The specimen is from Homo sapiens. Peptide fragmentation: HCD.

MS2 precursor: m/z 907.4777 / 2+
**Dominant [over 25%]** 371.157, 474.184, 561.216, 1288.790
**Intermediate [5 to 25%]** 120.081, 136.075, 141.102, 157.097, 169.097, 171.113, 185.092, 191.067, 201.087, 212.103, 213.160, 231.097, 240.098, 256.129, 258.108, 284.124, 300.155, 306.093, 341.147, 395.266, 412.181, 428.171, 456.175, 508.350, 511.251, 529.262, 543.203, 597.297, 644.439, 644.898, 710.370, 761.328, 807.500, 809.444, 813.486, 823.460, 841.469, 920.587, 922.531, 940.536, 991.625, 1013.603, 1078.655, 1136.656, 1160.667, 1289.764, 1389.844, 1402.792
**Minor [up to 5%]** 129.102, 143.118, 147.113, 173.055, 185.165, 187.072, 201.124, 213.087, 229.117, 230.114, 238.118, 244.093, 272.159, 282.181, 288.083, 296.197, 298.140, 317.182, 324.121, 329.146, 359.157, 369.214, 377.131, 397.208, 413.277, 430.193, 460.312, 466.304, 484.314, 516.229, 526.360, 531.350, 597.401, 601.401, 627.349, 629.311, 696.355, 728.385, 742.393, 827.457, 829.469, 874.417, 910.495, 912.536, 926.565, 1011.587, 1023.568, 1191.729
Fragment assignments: {"191.07": "y2", "306.09": "y3", "377.13": "y4", "474.18": "y5", "561.22": "y6", "761.33": "y8", "874.42": "y9", "213.16": "b2", "413.28": "b4", "526.36": "b5", "597.40": "b6", "841.47": "b8", "940.54": "b9", "173.06": "y2-H2O", "288.08": "y3-H2O", "456.18": "y5-H2O", "543.20": "y6-H2O", "395.27": "b4-H2O", "508.35": "b5-H2O", "823.46": "b8-H2O", "922.53": "b9-H2O", "1136.66": "b11-H2O", "185.17": "a2", "912.54": "a9", "238.12": "int. SPA-H2O", "244.09": "int. ADG", "256.13": "int. SPA", "272.16": "int. SLA", "284.12": "int. PAD", "341.15": "int. PADG", "371.16": "int. SPAD"}
Possible identities:
1. VLLSLAEDVLTVSPADGD (99%)
Modified residues: none; Elemental formula: C79H132N18O30; Monoisotopic mass: 1812.9357 Da; Bond coverage: 12 of 17; Species: Homo sapiens; Residues the ladder does not order: V1-L2, L3-S4, E7-D8, T11-V12, G17-D18